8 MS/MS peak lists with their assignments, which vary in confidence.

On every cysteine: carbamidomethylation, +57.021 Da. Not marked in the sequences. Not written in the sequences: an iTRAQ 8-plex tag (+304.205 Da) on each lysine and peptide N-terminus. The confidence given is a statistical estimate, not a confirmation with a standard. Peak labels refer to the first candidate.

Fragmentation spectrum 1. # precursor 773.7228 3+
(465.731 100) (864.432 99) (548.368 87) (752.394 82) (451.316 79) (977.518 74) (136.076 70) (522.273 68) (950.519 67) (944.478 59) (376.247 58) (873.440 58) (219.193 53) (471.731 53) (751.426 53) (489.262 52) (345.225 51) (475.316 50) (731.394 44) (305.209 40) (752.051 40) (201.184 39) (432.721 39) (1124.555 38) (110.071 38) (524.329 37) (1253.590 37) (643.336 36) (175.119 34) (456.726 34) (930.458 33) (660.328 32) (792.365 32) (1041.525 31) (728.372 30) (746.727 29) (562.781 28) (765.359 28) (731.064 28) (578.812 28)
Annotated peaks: y1 +R at 175.119, y3 +IG at 345.225, y6 +AED at 660.328, y8 +NV at 873.440, y9 +A at 944.478, y12 +DGH at 1253.590, b1 +A at 376.247, b15++ at 930.458, precursor-CH4SO+++ at 752.394, immonium H at 110.071
Peptide candidates: {"AIM[Oxidation]LM[Oxidation]GLDGHANVAEDIGR": "90%"}
Precursor error: -8.6 ppm; Matched intensity: 24%; Bond coverage: 8 of 18; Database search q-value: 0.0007; Protein match: mitochondrial processing peptidase (PHATRDRAFT_20787, B7G150)

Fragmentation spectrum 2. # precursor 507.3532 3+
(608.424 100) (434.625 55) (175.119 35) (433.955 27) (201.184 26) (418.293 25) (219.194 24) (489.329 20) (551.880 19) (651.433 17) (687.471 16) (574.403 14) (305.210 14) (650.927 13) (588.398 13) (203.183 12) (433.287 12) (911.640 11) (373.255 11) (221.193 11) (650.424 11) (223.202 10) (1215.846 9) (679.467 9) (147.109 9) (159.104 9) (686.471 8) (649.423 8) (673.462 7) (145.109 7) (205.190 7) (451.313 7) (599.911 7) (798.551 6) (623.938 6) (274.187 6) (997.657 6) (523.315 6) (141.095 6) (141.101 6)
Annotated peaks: y1 +R at 175.119, y2 +V at 274.187, b2 +AL at 489.329, b6++ at 623.938, y5-NH3++ at 451.313, intact tag at 305.210
Peptide candidates: {"ALLVKLVR": "80%", "LALVKLVR": "5%"}
These differ by one swap of neighbours.

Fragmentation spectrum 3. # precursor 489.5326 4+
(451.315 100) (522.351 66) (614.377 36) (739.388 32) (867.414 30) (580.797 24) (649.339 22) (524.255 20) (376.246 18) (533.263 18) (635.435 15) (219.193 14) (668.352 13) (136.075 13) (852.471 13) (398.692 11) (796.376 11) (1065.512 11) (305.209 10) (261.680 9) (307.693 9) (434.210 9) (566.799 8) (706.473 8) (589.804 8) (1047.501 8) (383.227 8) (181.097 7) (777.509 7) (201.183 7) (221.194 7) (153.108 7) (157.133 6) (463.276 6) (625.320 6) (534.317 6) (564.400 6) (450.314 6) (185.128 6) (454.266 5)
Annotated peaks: y1 +K at 451.315, y2 +A at 522.351, y2++ at 261.680, y3 +L at 635.435, y4 +A at 706.473, y5 +A at 777.509, b1 +A at 376.246, b2 +S at 463.276, b3 +A at 534.317, b4 +D at 649.339, b5 +M[Oxidation] at 796.376, b6 +A at 867.414, b8 +PT at 1065.512, b8-H2O at 1047.501, internal IA-CO at 157.133, internal IA at 185.128, internal APTI at 383.227, internal PTIAA at 454.266, intact tag at 305.209
Peptide candidates: {"ASADM[Oxidation]APTIAALAK": "99%"}
Precursor error: -0.3 ppm; Matched intensity: 56%; Bond coverage: 12 of 13; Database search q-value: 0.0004; Protein match: Aspartate/glutamate/uridylate kinase domain-containing protein (PTTT1_LOCUS29331, A0A8J9X637)

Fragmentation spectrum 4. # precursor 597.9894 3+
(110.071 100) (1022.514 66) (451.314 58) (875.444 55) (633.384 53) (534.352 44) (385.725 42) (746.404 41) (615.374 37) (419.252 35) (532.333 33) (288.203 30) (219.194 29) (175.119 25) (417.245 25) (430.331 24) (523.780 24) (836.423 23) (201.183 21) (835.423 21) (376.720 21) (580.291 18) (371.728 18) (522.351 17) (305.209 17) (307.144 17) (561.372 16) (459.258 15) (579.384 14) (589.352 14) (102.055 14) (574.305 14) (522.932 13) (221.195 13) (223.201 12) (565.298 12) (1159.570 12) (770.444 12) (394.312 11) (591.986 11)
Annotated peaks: y1 +R at 175.119, y2 +L at 288.203, y3 +E at 417.245, y6 +TID at 746.404, y7 +E at 875.444, y8 +F at 1022.514, y9 +H at 1159.570, y9++ at 580.291, b1 +N at 419.252, b2 +L at 532.333, b3 +T at 633.384, b4 +H at 770.444, b4++ at 385.725, b5++ +F at 459.258, b6++ +E at 523.780, b7++ +T at 574.305, b3-H2O at 615.374, b4-H2O++ at 376.720, b7-H2O++ at 565.298, precursor-H2O+++ at 591.986, immonium E at 102.055, immonium H at 110.071, intact tag at 305.209
Peptide candidates: {"NLTHFETIDELR": "99%"}
Precursor error: -0.3 ppm; Matched intensity: 66%; Bond coverage: 10 of 11; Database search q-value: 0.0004; Protein match: PDZ domain-containing protein (PTTT1_LOCUS23569, A0A8J9X508)

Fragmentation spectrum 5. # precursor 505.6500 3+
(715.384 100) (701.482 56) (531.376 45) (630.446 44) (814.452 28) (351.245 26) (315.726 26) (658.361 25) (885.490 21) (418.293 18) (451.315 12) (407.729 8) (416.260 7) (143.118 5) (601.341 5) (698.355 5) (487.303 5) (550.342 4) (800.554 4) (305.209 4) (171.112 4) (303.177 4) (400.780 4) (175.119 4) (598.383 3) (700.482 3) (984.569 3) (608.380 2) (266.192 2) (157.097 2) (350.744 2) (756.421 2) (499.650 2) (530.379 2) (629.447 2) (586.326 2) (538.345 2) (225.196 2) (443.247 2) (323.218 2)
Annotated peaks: y1 +R at 175.119, y2 +Q at 303.177, y3 +L at 416.260, y4 +A at 487.303, y5 +N at 601.341, y6 +G at 658.361, y7 +G at 715.384, y8 +V at 814.452, y8++ at 407.729, y9 +A at 885.490, y9++ at 443.247, y10 +V at 984.569, b1 +L at 418.293, b2 +I at 531.376, b3 +V at 630.446, b4 +A at 701.482, b5 +V at 800.554, y7-NH3 at 698.355, precursor-H2O+++ at 499.650, internal VA-CO at 143.118, internal VG at 157.097, internal VA at 171.112
Peptide candidates: {"LIVAVGGNALQR": "99%"}
Precursor error: +2.3 ppm; Matched intensity: 79%; Bond coverage: 11 of 11; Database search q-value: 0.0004; Protein match: Aspartate/glutamate/uridylate kinase domain-containing protein (PTTT1_LOCUS29331, A0A8J9X637)

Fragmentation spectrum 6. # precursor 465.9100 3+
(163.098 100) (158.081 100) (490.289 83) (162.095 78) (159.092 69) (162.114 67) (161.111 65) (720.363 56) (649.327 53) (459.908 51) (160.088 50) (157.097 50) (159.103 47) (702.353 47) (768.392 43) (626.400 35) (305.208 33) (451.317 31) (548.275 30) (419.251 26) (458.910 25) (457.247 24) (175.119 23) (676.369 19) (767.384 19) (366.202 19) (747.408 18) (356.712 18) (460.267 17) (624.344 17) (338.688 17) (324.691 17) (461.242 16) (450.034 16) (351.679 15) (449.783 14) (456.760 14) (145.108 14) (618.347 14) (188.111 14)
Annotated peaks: y1 +R at 175.119, y4 +ANT at 461.242, y5 +S at 548.275, y6 +T at 649.327, y7 +A at 720.363, b1 +N at 419.251, b2 +A at 490.289, b3 +W at 676.369, b4 +A at 747.408, y7-H2O at 702.353, y7-H2O++ at 351.679, precursor-H2O+++ at 459.908, immonium W at 159.092
Peptide candidates: {"NAWATSANTR": "99%"}
Precursor error: -9.1 ppm; Matched intensity: 35%; Bond coverage: 7 of 9; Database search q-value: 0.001; Protein match: ShKT domain-containing protein (PTTT1_LOCUS22637, A0A8J9S6U1)

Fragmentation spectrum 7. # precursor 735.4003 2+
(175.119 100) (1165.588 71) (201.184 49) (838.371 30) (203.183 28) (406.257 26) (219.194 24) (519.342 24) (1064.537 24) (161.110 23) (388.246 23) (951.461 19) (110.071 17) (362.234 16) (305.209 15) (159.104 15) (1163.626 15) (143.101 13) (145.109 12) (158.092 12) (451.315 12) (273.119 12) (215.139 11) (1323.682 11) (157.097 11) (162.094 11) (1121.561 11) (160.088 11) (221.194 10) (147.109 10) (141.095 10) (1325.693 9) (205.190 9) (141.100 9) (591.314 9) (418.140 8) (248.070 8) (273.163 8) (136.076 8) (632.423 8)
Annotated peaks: y1 +R at 175.119, y5 at 591.314, y7 +SC at 838.371, y8 +I at 951.461, y9 +L at 1064.537, b1 +T at 406.257, b2 +L at 519.342, b3 +I at 632.423, y1-NH3 at 158.092, y2-NH3 at 273.119
Peptide candidates: {"TLISCSTLDR": "99%"}
Precursor error: -0.1 ppm; Matched intensity: 35%; Bond coverage: 5 of 9; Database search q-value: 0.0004; Protein match: Large ribosomal subunit protein uL18c (rpl18, A0T0J4)

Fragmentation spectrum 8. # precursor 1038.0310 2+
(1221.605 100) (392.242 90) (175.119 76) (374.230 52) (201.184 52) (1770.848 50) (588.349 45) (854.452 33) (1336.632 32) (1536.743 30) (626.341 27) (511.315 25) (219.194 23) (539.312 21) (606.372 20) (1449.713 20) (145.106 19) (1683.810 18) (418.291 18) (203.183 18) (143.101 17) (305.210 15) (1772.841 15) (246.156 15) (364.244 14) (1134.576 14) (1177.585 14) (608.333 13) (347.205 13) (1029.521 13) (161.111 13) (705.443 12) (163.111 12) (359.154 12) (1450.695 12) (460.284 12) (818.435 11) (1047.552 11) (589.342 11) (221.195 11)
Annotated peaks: y1 +R at 175.119, y2 +A at 246.156, y3 +T at 347.205, y4 +L at 460.284, y5 +Q at 588.349, y7 +TE at 818.435, y9 +TQ at 1047.552, y10 +S at 1134.576, y11 +S at 1221.605, y12 +D at 1336.632, y13 +L at 1449.713, y14 +S at 1536.743, y15 +F at 1683.810, b1 +S at 392.242, b2 +F at 539.312, b3 +S at 626.341, b5 +LD at 854.452, b3-H2O at 608.333, a1 at 364.244, a2 at 511.315, precursor-NH3++ at 1029.521, internal QTE at 359.154, intact tag at 305.210
Peptide candidates: {"SFSLDSSTQTEQLTAR": "99%"}
Precursor error: -0.5 ppm; Matched intensity: 64%; Bond coverage: 13 of 15; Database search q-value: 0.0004; Protein match: SHSP domain-containing protein (PHATRDRAFT_46448, B7G195)

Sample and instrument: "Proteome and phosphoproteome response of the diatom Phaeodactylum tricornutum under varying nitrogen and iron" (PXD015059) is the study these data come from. Organism: Phaeodactylum tricornutum. Digestion of the proteins employed trypsin. Run on LTQ Orbitrap Velos.